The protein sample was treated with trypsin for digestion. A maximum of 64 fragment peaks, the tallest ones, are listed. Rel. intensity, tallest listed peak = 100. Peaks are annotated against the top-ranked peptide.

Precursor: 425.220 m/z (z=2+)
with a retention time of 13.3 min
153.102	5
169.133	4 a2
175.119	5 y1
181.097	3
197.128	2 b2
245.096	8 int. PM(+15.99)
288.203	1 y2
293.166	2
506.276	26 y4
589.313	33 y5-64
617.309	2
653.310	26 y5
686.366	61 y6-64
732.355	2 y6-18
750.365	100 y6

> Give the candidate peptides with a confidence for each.
1. VPM(+15.99)MSLR, probability 0.95

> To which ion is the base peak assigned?
At m/z 750.365 the ion is y6, which denotes the last 6 residues (PMMSLR), charge 1+.

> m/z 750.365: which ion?
Ion: y6. m/z: 750.365. Corresponds to the last 6 residues (PMMSLR), charge 1+.